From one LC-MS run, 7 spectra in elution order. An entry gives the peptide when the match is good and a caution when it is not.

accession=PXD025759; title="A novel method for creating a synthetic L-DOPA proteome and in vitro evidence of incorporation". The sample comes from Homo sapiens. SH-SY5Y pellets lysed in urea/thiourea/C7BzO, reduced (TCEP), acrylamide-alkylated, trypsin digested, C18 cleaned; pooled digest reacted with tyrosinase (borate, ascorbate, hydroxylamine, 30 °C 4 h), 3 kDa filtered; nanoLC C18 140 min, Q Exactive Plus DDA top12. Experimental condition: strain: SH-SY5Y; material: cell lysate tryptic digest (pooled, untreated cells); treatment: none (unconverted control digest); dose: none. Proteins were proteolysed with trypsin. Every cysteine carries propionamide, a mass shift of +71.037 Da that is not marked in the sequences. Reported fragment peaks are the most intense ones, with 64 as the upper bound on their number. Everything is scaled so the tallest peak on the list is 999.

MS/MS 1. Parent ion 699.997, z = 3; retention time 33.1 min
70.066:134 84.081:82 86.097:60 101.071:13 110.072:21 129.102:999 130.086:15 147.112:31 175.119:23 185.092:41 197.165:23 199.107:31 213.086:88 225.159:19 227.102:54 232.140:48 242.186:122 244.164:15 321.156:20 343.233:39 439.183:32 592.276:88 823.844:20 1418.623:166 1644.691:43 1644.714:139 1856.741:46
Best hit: LKPDPEPDDKNQEPSSCK
Probability correct: 0.90
Intensity explained: 80%; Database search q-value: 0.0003; Protein: PSME3-interacting protein (PSME3IP1, Q9GZU8); Observed mass: 2096.969 Da
Peaks accounted for:
147.112: y1
321.156: y2
592.276: y5
1418.623: y12
1644.714: y14
242.186: b2
129.102: y1-H2O
130.086: y1-NH3
225.159: b2-NH3
439.183: int(PDPE)
70.066: Imm-P
84.081: Imm-K-NH3
86.097: Imm-L/I
101.071: Imm-Q

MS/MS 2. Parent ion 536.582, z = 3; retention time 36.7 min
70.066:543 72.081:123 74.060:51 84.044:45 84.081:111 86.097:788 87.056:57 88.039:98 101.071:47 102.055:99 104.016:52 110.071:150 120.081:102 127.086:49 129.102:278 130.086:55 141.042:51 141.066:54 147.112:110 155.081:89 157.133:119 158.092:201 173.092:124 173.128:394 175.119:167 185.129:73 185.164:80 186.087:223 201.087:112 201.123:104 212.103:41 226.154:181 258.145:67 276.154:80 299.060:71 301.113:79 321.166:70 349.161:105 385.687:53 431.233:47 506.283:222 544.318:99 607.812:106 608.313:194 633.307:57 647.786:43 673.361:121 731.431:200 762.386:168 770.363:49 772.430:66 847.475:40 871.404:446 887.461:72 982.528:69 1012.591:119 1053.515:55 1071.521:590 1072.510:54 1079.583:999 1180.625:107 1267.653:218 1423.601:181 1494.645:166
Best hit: LAEEESCREDVTR
Probability correct: 0.90
Intensity explained: 22%; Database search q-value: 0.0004; Protein: Golgi apparatus protein 1 (GLG1, Q92896); Observed mass: 1606.724 Da
Peaks accounted for:
175.119: y1
647.786: y10++
1423.601: y11
1494.645: y12
185.129: b2
158.092: y1-NH3
157.133: a2
72.081: Imm-V
74.060: Imm-T
84.044: Imm-E-H2O
86.097: Imm-L/I
88.039: Imm-D
102.055: Imm-E

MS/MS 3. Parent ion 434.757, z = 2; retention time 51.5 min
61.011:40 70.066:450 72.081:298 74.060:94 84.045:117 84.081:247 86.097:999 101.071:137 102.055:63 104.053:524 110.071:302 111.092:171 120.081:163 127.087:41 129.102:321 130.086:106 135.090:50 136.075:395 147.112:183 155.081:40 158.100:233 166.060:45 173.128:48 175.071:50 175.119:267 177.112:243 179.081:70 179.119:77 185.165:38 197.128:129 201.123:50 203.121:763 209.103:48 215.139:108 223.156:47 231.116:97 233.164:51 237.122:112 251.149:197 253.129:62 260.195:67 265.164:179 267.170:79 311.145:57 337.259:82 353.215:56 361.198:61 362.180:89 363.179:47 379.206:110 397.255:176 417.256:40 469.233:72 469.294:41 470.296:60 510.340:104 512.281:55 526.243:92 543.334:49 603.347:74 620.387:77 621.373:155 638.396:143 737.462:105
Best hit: MVQLHLK
Probability correct: 0.99
Intensity explained: 54%; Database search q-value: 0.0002; Protein: Transcription factor 4 (TCF4, P15884); Observed mass: 867.499 Da
Peaks accounted for:
147.112: y1
260.195: y2
397.255: y3
510.340: y4
638.396: y5
737.462: y6
231.116: b2
129.102: y1-H2O
130.086: y1-NH3
621.373: y5-NH3
203.121: a2
223.156: int(LH-CO)
251.149: int(LH)
379.206: int(QLH)
72.081: Imm-V
84.045: Imm-Q-NH3
84.081: Imm-K-NH3
86.097: Imm-L/I
101.071: Imm-Q
104.053: Imm-M
110.071: Imm-H

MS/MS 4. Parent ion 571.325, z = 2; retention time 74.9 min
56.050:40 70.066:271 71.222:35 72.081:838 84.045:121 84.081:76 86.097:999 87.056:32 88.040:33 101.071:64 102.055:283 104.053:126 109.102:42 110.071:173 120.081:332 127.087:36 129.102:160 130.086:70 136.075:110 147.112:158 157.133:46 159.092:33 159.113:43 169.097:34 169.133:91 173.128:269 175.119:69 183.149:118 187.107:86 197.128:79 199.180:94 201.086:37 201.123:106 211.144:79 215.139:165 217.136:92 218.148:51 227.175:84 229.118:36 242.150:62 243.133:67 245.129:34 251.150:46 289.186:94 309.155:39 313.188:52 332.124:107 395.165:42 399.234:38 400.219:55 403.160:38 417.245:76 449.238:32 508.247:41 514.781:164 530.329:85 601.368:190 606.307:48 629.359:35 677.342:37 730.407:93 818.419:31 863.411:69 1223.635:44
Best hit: LPLDCGLALR
Probability correct: 0.65
Other contenders: none of these (0.35)
Observed mass: 1140.635 Da
Peaks accounted for:
175.119: y1
818.419: y7
514.781: y9++
211.144: b2
183.149: a2
242.150: int(GLA)
70.066: Imm-P
86.097: Imm-L/I
88.040: Imm-D

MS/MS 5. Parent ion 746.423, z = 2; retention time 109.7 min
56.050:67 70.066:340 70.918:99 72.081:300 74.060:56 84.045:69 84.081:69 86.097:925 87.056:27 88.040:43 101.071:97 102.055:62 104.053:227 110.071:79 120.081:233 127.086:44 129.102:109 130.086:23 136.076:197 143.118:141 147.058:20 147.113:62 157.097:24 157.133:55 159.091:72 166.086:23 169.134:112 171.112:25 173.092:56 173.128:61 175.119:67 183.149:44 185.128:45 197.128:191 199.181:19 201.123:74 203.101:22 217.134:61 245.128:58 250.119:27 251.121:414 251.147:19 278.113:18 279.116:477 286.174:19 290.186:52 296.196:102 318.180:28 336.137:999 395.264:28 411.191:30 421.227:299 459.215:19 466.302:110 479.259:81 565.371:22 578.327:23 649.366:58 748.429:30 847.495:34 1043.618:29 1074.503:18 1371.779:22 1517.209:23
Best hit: MFGIPVVVAVNAFK
Probability correct: 0.99
Intensity explained: 72%; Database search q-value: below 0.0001; Protein: C-1-tetrahydrofolate synthase, cytoplasmic (MTHFD1, P11586); Observed mass: 1490.831 Da
Peaks accounted for:
147.113: y1
479.259: y4
578.327: y5
649.366: y6
748.429: y7
847.495: y8
1043.618: y10
279.116: b2
336.137: b3
129.102: y1-H2O
130.086: y1-NH3
251.121: a2
143.118: int(GI-CO)
169.134: int(PV-CO)
171.112: int(GI)
197.128: int(PV)
296.196: int(PVV)
318.180: int(FGI)
395.264: int(PVVV)
466.302: int(PVVVA)
565.371: int(PVVVAV)
70.066: Imm-P
72.081: Imm-V
84.081: Imm-K-NH3
86.097: Imm-L/I
87.056: Imm-N
104.053: Imm-M
120.081: Imm-F

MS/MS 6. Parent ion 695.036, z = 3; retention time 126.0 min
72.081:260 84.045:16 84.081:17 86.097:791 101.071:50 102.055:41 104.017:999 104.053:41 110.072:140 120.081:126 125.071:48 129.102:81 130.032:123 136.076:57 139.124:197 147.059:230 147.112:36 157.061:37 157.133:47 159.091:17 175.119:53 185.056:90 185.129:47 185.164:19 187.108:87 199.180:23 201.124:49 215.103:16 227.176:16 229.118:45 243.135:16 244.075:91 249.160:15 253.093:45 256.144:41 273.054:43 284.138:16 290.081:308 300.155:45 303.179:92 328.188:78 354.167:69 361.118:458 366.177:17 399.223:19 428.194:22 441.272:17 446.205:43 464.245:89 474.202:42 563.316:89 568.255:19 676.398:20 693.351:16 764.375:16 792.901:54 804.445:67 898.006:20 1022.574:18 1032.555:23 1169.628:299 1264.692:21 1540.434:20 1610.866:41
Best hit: CDAIVDLIHDIQIVSTTR
Probability correct: 0.99
Intensity explained: 57%; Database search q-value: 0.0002; Protein: Nuclear pore membrane glycoprotein 210 (NUP210, Q8TEM1); Observed mass: 2082.086 Da
Peaks accounted for:
175.119: y1
464.245: y4
563.316: y5
676.398: y6
1169.628: y10
290.081: b2
361.118: b3
474.202: b4
1264.692: y11-H2O
147.059: a1
446.205: a4
157.133: int(AI-CO)
185.129: int(AI)
187.108: int(VS)
199.180: int(LI-CO)
201.124: int(DL-CO)
215.103: int(VD)
227.176: int(LI)
229.118: int(DL)
253.093: int(HD)
300.155: int(DAI)
328.188: int(IVD)
366.177: int(IHD)
399.223: int(DAIV)
441.272: int(IVDL)
72.081: Imm-V
84.045: Imm-Q-NH3
86.097: Imm-L/I
101.071: Imm-Q
110.072: Imm-H

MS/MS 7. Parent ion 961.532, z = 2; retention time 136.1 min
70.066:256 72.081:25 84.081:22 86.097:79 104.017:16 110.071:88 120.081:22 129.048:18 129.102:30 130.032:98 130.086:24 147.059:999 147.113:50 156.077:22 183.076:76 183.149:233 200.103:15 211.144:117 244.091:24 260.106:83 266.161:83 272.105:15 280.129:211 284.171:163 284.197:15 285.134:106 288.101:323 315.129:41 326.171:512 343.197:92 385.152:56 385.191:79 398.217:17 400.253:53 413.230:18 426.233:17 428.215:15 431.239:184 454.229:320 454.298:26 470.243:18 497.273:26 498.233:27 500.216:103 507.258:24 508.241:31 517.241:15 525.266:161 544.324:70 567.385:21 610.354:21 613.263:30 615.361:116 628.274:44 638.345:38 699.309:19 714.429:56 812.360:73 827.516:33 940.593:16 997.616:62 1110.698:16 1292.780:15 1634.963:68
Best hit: (ac)-ACPLDQAIGLLVAIFHK
Probability correct: 0.99
Intensity explained: 59%; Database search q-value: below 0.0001; Protein: Protein S100-A6 (S100A6, P06703); Observed mass: 1921.049 Da
Peaks accounted for:
147.113: y1
284.171: y2
431.239: y3
544.324: y4
615.361: y5
714.429: y6
827.516: y7
940.593: y8
997.616: y9
1110.698: y10
1634.963: y15
288.101: b2
385.152: b3
498.233: b4
613.263: b5
812.360: b7
129.102: y1-H2O
130.086: y1-NH3
266.161: y2-H2O
413.230: y3-H2O
1292.780: y12-NH3
260.106: a2
470.243: a4
284.197: int(IGL)
315.129: int(DQA)
326.171: int(PLD)
385.191: int(CPL)
398.217: int(IFH)
428.215: int(LDQA)
454.229: int(PLDQ)
500.216: int(CPLD)
525.266: int(PLDQA)
70.066: Imm-P
72.081: Imm-V
84.081: Imm-K-NH3
86.097: Imm-L/I
110.071: Imm-H
120.081: Imm-F